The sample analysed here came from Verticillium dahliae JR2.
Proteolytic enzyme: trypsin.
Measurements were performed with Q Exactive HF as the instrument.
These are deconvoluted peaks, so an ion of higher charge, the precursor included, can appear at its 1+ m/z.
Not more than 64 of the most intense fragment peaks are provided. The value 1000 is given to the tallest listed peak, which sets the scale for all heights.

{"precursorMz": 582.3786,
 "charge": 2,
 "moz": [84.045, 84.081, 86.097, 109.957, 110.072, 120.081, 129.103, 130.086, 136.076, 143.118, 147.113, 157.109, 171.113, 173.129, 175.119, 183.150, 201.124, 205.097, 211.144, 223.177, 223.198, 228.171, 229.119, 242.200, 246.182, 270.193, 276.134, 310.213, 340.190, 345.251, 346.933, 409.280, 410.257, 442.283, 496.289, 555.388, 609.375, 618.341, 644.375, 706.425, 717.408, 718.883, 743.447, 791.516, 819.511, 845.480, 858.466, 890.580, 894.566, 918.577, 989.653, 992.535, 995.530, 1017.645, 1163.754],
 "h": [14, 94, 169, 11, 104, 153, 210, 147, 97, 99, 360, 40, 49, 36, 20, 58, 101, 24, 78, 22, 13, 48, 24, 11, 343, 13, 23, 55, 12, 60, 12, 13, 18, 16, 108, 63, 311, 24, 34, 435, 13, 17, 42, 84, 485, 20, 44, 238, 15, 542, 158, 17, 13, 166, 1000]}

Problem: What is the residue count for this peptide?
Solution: The peptide has 10 residues.

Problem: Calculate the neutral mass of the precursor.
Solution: The m/z less the proton mass (1.00728), all multiplied by 2, is 1162.743 Da.

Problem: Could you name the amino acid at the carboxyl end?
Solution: Residue: lysine (K).

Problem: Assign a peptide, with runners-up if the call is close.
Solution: RIPEIPLVVK
Est. probability: 99%
Next best: -

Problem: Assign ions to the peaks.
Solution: 84.045 = imm(E-H2O), 84.081 = imm(K-NH3), 86.097 = imm(L/I), 129.103 = y1-H2O, 130.086 = y1-NH3, 147.113 = y1, 183.150 = internal IP-CO, 211.144 = internal IP, 228.171 = y2-H2O, 242.200 = a2, 246.182 = y2, 270.193 = b2, 310.213 = internal PLV, 345.251 = y3, 409.280 = internal PLVV, 410.257 = b7²⁺, 496.289 = b4, 555.388 = y5, 609.375 = b5, 706.425 = b6, 791.516 = a7, 819.511 = b7, 890.580 = a8, 894.566 = y8, 918.577 = b8, 989.653 = a9, 1017.645 = b9, 1163.754 = parent

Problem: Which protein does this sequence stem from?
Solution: Large ribosomal subunit protein uL15 (BJF96_g8253, A0A2J8FAG5), residues 117 to 126.